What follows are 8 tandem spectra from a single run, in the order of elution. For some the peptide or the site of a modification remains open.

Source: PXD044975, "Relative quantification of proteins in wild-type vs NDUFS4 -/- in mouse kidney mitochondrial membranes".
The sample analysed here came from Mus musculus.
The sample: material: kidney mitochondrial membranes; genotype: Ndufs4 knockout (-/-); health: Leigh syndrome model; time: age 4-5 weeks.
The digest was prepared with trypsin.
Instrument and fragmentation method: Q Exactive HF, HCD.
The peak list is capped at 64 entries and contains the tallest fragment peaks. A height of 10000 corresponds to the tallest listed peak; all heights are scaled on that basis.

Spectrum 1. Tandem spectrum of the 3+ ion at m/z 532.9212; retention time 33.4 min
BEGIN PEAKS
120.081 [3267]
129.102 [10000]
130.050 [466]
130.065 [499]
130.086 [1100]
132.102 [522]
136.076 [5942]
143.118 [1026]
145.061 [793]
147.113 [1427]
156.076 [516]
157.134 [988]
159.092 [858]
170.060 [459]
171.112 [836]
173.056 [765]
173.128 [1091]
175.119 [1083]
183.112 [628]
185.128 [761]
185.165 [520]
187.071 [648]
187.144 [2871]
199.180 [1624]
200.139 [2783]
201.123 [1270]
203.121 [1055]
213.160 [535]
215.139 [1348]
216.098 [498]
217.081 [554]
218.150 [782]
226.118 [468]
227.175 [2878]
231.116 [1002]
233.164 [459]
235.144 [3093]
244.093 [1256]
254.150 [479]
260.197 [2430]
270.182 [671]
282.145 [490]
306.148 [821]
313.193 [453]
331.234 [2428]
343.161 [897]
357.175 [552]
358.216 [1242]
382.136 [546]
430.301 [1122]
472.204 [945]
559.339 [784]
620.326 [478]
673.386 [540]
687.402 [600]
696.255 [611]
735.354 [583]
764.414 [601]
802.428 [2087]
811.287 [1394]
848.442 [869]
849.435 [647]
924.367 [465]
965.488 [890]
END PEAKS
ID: DGEQHEDLNEVAKL, 0.90
Mass error: -0.6 ppm
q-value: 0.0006
Fragment annotation:
y1	132.10
a2	145.06
b2	173.06
y2	260.20
y3	331.23
y4	430.30
y5	559.34
y6	673.39
b6	696.26
b7	811.29
b8	924.37

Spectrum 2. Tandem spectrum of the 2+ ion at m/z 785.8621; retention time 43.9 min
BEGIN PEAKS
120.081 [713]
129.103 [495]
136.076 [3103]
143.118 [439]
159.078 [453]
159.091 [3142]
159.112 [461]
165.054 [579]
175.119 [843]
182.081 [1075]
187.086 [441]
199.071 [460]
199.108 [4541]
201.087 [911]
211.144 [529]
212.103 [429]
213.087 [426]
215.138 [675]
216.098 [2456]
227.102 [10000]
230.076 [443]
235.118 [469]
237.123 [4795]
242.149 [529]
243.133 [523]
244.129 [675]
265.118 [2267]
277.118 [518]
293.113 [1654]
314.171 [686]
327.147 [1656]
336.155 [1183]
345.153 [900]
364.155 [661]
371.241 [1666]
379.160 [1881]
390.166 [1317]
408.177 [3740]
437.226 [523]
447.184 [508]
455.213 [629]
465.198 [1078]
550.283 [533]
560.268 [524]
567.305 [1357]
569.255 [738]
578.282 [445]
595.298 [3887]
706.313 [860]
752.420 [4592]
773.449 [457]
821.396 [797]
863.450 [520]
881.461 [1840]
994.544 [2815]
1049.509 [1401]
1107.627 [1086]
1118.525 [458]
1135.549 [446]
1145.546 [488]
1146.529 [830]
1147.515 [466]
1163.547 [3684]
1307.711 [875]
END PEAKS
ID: GTWIHPEIDNPEY, 0.99
Mass error: -0.2 ppm
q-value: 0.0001
Fragment annotation:
Y immonium	136.08
b2	159.08
W immonium	159.09
y1	182.08
y2-H2O	293.11
b3-H2O	327.15
b3	345.15
y3-H2O	390.17
y3	408.18
internal WIH	437.23
internal PEID	455.21
a5	567.31
internal PEIDN	569.26
b5	595.30
b7	821.40
b9	1049.51
a10	1135.55
b10-H2O	1145.55
b10-NH3	1146.53
b10	1163.55

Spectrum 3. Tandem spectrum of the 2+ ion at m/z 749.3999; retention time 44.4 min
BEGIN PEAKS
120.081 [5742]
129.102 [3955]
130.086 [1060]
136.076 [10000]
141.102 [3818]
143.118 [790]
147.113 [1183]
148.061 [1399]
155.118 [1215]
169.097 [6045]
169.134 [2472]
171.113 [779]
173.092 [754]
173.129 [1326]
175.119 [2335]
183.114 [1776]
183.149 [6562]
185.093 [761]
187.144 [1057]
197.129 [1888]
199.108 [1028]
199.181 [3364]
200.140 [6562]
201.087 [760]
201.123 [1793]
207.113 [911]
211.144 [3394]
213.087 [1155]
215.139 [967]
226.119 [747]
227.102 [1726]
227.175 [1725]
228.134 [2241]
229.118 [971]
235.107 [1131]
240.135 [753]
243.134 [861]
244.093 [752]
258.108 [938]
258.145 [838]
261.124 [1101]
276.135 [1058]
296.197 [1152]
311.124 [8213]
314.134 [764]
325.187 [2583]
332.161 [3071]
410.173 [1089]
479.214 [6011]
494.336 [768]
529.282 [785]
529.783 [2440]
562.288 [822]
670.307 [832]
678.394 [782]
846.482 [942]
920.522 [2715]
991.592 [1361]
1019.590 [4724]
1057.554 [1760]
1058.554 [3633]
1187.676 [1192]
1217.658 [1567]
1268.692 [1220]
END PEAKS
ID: KGPAPLNLEVPAYE, 0.80; else anything else, 0.20
Fragment annotation:
Y immonium	136.08
y1	148.06
b2-NH3	169.10
internal GPA	226.12
y2	311.12
internal PLN	325.19
internal PAY	332.16
y4	479.21
b7	678.39
b9	920.52
a10	991.59
b10	1019.59
b12	1187.68

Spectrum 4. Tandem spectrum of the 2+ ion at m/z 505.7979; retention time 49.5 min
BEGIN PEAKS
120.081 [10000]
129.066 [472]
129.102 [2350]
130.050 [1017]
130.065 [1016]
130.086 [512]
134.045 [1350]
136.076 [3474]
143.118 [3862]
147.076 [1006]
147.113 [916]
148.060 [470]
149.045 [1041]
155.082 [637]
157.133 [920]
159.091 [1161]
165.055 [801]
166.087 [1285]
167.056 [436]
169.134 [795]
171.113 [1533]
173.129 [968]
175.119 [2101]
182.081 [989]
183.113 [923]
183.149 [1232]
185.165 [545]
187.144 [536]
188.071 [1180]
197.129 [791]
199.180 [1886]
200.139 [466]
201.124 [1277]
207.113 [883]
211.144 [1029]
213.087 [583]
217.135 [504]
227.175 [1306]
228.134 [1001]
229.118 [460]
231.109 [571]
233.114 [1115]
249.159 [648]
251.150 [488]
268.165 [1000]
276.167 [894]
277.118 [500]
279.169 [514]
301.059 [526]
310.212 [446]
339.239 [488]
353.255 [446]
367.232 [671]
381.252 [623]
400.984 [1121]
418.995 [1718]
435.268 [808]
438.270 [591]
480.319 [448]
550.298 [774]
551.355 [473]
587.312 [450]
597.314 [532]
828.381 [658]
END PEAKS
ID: AVLGPLVGAVD, 0.80; else anything else, 0.20
Fragment annotation:
y1	134.05
a2	143.12
b2	171.11
y2	233.11
b5	438.27
b6	551.36

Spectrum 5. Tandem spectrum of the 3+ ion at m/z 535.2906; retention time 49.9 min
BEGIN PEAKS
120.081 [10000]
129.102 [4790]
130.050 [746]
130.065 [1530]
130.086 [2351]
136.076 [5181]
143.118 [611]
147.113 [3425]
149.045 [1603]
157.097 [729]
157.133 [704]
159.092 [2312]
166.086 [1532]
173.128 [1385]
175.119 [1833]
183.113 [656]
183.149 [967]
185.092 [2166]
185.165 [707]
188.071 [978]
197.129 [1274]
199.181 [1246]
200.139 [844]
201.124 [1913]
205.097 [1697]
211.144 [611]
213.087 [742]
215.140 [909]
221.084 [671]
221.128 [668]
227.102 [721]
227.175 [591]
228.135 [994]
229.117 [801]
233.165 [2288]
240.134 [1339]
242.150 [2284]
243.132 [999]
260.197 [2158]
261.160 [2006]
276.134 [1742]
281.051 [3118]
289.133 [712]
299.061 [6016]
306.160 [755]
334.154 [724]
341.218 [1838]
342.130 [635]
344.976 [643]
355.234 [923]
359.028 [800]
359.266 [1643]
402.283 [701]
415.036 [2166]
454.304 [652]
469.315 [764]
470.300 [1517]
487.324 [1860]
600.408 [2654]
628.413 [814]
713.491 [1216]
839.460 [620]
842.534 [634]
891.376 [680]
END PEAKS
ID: DPEKYEELLQVIK, 0.99
Mass error: -0.3 ppm
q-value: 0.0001
Fragment annotation:
y1-H2O	129.10
y1-NH3	130.09
Y immonium	136.08
y1	147.11
a2	185.09
b2	213.09
b4-NH3++	227.10
y2	260.20
internal LQV	341.22
b3	342.13
internal LLQ	355.23
y3	359.27
internal LLQV	454.30
y4-H2O	469.32
y4-NH3	470.30
y4	487.32
y5	600.41
y6	713.49
y7	842.53
b7	891.38

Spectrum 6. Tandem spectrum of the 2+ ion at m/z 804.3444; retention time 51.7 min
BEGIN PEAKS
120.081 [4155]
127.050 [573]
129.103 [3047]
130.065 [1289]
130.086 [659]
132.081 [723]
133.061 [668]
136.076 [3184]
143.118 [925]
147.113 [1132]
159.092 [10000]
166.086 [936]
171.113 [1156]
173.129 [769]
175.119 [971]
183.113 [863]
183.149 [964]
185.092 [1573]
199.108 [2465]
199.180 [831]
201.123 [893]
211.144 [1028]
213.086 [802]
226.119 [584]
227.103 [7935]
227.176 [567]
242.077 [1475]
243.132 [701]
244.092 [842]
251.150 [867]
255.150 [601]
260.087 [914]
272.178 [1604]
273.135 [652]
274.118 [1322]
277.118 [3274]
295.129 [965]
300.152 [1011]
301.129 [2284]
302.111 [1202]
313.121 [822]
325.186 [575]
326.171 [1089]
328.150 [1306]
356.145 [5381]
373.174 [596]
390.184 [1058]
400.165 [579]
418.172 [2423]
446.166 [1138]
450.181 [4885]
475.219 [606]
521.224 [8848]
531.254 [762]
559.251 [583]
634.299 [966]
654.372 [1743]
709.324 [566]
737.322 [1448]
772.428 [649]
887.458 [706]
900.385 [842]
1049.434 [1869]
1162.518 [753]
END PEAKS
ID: GSDWLGDQDAIHYM, 0.85; else anything else, 0.15
Mass error: +1.3 ppm
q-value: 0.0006
Fragment annotation:
b2-H2O	127.05
Y immonium	136.08
W immonium	159.09
b3-H2O	242.08
b3	260.09
internal DAI	300.15
y2	313.12
a4	418.17
b4	446.17
y3	450.18
a5	531.25
b5	559.25
y5	634.30
y9	1049.43
y10	1162.52

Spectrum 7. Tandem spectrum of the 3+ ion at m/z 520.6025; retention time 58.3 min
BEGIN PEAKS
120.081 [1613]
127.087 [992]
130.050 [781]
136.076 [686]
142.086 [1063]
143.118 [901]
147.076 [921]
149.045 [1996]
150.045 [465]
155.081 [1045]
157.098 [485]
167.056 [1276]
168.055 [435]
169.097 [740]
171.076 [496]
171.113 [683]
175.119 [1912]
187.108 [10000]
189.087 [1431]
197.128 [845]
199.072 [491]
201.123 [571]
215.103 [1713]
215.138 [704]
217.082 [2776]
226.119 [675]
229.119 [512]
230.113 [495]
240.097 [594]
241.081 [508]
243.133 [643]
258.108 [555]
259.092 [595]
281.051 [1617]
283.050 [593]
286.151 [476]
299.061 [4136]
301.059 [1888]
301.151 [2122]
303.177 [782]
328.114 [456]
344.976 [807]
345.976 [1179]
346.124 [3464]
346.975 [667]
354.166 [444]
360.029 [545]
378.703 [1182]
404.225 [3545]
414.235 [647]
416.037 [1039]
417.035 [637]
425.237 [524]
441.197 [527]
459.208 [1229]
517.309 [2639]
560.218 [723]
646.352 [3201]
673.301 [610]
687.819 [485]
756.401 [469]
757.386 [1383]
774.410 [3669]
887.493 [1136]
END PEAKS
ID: DVSEELIQEITQR, 0.99
Mass error: +1.2 ppm
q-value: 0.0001
Fragment annotation:
y1	175.12
a2	187.11
internal SE-CO	189.09
internal IT-H2O	197.13
internal SE-H2O	199.07
b2	215.10
internal IT	215.14
internal SE	217.08
internal TQ	230.11
internal QE-H2O	240.10
internal EE-H2O	241.08
internal EL	243.13
internal QE	258.11
internal EE	259.09
y2-NH3	286.15
y2	303.18
internal SEE-H2O	328.11
internal SEE	346.12
y6-H2O++	378.70
y3	404.23
internal SEEL	459.21
y4	517.31
b5	560.22
y5	646.35
b6	673.30
y6-H2O	756.40
y6-NH3	757.39
y6	774.41
y7	887.49

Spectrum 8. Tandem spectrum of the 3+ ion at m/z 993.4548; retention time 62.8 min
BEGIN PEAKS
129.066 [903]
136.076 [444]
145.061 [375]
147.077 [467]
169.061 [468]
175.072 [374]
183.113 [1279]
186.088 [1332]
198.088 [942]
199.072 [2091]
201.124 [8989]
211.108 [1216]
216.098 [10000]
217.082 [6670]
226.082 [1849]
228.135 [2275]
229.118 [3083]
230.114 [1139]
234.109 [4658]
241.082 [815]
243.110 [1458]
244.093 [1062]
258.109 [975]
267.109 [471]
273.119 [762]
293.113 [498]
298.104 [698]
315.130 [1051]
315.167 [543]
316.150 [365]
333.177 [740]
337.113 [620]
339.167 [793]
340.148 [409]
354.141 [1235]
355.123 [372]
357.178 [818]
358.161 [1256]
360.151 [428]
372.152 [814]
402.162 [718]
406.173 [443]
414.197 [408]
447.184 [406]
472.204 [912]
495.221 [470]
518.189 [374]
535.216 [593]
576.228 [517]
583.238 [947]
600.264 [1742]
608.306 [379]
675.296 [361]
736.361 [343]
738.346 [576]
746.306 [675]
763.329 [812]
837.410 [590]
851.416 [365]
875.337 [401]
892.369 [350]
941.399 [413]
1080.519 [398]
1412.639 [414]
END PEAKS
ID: DIENQYETQITQIEHEVSSSGQEVQS, 0.90
Mass error: +0.0 ppm
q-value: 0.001
Fragment annotation:
Y immonium	136.08
internal SG	145.06
internal SS-CO	147.08
internal SS	175.07
internal GQ	186.09
a2	201.12
b2-H2O	211.11
y2-H2O	216.10
y2-NH3	217.08
internal EN-H2O	226.08
internal VQ	228.14
b2	229.12
internal TQ	230.11
y2	234.11
internal NQ	243.11
internal EN	244.09
internal QE	258.11
internal EH	267.11
internal SGQ	273.12
internal YE	293.11
internal GQE	315.13
y3-H2O	315.17
y3-NH3	316.15
y3	333.18
internal IEN-H2O	339.17
b3-H2O	340.15
internal ENQ-H2O	354.14
internal IEN	357.18
b3	358.16
internal SSGQ	360.15
internal ENQ	372.15
internal SGQE	402.16
internal NQY	406.17
internal GQEV	414.20
b4	472.20
internal EHEV	495.22
internal ENQY	535.22
b5-NH3	583.24
b5	600.26
b6-NH3	746.31
b6	763.33
b7-NH3	875.34
b7	892.37